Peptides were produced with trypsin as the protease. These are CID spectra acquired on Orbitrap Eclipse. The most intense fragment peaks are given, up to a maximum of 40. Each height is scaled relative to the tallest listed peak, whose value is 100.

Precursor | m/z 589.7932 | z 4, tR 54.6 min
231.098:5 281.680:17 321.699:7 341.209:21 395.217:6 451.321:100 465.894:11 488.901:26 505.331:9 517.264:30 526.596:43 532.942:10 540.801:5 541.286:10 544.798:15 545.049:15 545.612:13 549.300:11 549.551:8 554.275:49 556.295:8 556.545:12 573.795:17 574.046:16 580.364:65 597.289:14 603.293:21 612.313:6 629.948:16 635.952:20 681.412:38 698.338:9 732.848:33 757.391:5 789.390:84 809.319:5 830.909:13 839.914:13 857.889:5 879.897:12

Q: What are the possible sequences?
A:
#1 [+304.2071]-SLHM[+15.9949]YRDGDS[+79.9663]ITEK[+304.2071]: confident, 99%

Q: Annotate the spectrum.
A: int(TE) 231.098, y2-18^2 281.680, b3^2 321.699, y3^2 341.209, b4^2 395.217, y1 451.321, b9^3 465.894, b2 505.331, p-64^4 573.795, p-64^4+i 574.046, y2 580.364, b7^2 612.313, b13^3 635.952, y3 681.412, b9^2 698.338, b10-98^2 732.848, b11-98^2 789.390, b12-98^2 839.914, y11^2 857.889, b12-18^2 879.897

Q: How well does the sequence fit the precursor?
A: The m/z calculates to 589.7930, so the error is +0.4 ppm.

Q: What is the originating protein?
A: Rad21/Rec8-like protein N-terminal domain-containing protein (PF3D7_1440100, Q8IL69), residues 851 to 864.

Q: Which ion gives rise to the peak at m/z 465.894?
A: Ion b9^3 is the peak at m/z 465.894: the first 9 residues (SLHMYRDGD), charge 3+.

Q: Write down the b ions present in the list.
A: b2, b3, b4, b7, b9 and b13.